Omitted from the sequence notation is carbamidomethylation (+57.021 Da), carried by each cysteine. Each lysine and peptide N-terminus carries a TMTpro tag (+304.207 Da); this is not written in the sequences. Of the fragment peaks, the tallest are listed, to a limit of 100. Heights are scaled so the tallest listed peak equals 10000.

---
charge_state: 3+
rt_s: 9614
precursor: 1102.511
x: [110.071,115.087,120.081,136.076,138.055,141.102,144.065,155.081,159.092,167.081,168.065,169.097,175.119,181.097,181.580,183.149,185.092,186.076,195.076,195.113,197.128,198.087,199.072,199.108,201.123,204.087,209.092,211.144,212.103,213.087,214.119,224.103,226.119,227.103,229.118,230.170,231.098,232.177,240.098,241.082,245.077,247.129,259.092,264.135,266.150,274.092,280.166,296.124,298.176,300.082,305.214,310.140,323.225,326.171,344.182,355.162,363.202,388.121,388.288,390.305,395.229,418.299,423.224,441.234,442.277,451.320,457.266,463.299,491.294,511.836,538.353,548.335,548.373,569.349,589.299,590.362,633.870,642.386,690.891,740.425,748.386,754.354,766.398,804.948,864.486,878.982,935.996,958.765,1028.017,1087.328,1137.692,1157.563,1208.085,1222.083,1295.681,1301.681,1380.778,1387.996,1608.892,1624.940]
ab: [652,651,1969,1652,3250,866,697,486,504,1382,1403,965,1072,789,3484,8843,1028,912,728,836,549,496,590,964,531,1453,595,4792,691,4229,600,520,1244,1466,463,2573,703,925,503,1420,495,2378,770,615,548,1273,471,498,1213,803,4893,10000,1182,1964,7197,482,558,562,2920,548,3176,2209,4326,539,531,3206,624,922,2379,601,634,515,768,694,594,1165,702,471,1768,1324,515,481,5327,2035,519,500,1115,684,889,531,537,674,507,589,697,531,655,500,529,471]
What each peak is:
247.129  y2
344.182  y3
457.266  y4
766.398  y7
491.294  b1
590.362  b2
511.836  b3 2+
1137.692  b4
569.349  b4 2+
633.870  b5 2+
1380.778  b6
690.891  b6 2+
740.425  b7 2+
1608.892  b8
804.948  b8 2+
935.996  b10 2+
229.118  y2-H2O
326.171  y3-H2O
748.386  y7-H2O
1028.017  b12-H3PO4 2+
463.299  a1
310.140  internal PPD
423.224  internal PPDL
120.081  immonium F
159.092  immonium W
305.214  cleaved tag
ID: WVKDENVEFDS[Phospho]DEEEPPDLPLD
Match probability: 0.99
Modified residues: phosphorylation on S11
Explained intensity: 39%
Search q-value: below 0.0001
Neutral mass: 3304.511 Da
Residues whose order the peaks leave open: F9-D10, S11-E15, P16-D18, L21-D22

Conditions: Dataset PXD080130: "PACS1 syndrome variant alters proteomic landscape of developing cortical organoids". In terms of species, the sample is from Homo sapiens. Recorded for this sample: material: cortical organoids. The digest was prepared with trypsin. Acquired on Orbitrap Fusion Lumos with HCD.